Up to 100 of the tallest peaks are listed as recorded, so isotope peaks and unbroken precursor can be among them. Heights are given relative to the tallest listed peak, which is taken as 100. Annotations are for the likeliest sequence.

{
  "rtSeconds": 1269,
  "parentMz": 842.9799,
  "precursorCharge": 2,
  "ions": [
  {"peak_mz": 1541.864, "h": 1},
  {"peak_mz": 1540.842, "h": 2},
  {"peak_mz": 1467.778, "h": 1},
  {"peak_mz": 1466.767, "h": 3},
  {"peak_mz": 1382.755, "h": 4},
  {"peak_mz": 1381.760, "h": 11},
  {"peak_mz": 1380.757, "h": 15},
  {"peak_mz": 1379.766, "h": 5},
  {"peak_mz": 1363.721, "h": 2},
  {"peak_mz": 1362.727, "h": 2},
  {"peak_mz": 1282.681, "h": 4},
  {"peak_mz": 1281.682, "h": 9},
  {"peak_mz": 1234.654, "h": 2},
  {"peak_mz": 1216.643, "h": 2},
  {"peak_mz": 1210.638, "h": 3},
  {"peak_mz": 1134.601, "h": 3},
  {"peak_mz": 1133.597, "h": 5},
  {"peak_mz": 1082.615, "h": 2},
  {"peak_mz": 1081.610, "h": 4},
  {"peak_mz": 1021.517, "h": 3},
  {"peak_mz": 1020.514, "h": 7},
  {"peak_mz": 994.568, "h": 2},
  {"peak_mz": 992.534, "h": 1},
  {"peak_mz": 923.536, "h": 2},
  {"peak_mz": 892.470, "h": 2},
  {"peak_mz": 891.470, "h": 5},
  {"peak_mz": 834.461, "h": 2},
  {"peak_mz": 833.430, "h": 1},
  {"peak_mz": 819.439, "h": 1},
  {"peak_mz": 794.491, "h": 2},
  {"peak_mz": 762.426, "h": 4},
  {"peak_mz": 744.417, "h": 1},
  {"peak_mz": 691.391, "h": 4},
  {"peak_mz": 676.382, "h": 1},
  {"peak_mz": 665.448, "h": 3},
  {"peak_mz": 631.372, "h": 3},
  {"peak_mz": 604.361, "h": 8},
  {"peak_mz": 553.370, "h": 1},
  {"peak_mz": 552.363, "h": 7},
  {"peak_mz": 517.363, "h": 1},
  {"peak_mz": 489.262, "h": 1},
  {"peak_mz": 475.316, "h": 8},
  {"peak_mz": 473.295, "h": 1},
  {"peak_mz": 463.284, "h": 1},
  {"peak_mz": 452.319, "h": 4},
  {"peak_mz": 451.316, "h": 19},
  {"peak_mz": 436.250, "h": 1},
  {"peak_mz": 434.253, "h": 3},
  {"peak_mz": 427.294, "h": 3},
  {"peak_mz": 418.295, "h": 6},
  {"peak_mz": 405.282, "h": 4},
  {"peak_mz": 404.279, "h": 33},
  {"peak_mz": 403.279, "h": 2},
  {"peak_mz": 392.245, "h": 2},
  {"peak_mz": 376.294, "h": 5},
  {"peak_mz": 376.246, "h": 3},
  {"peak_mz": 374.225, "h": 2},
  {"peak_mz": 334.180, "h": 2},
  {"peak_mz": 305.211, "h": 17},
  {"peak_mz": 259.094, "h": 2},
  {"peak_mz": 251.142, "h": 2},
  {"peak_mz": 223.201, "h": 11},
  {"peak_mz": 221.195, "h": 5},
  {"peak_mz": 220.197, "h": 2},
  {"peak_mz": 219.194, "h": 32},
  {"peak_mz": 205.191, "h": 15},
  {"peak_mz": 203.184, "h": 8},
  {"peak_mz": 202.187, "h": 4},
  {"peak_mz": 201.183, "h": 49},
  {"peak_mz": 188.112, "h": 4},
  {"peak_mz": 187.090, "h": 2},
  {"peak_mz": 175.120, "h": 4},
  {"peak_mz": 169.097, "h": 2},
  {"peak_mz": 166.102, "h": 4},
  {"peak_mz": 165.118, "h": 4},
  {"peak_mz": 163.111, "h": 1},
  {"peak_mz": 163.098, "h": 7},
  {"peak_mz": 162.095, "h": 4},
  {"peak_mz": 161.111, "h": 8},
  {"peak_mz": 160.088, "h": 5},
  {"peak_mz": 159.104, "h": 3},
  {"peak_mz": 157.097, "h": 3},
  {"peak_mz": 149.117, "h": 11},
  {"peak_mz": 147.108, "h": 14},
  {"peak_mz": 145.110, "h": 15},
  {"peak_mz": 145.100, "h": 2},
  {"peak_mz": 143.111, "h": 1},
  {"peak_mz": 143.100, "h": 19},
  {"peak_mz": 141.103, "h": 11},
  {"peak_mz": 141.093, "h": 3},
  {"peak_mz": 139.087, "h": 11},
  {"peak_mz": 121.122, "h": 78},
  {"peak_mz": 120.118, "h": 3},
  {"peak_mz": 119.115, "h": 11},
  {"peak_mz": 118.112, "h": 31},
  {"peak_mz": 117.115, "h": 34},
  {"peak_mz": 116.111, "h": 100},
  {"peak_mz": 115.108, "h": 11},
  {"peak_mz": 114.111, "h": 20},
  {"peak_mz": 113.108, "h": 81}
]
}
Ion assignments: y1 +K(itraq8) = 451.316; y2 +T = 552.363; y3 +L = 665.448; y4 +E = 794.491; y5 +E = 923.536; y6 +A = 994.568; y7 +S = 1081.610; y8 +E = 1210.638; y9 +A = 1281.682; b1 +(itraq8)-V = 404.279; b2 +A = 475.316; b3 +E = 604.361; b4 +S = 691.391; b5 +A = 762.426; b6 +E = 891.470; b7 +E = 1020.514; b8 +L = 1133.597; b9 +T = 1234.654; b5-18 = 744.417; b9-18 = 1216.643; precursor-17(2+) = 834.461; intact tag = 305.211; reporter ion = 113.108; reporter ion = 114.111; reporter ion = 115.108; reporter ion = 116.111; reporter ion = 117.115; reporter ion = 118.112; reporter ion = 119.115; reporter ion = 120.118; reporter ion = 121.122; b1+i = 405.282; y1+i = 452.319; y2+i = 553.370; b6+i = 892.470; b7+i = 1021.517; y7+i = 1082.615; b8+i = 1134.601; y9+i = 1282.681
Potential peptides:
#1 (itraq8)-VAESAEELTK(itraq8)	0.99
Chemical formula: C59[13C]14H125N17[15N]2O25
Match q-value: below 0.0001
Source protein: ADP-ribosylation factor (A0A3Q1GSF7)
Residues: 100-109
Protein's organism: Acanthochromis polyacanthus

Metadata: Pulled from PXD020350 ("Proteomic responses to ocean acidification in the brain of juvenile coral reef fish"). Species sampled: Acanthochromis polyacanthus. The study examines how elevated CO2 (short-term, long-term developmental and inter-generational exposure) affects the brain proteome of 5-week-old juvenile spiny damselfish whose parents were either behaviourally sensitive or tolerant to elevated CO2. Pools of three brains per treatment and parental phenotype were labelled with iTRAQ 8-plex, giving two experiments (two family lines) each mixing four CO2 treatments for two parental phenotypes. The sample: material: whole brain; time: juvenile, 5 weeks old; extract: protein, tryptic peptides, SCX fractionated; mixed channels: control and elevated CO2 (short-term, long-term, inter-generational) for sensitive and tolerant parental phenotypes. The protease here was trypsin. Instrument used: Q Exactive HF.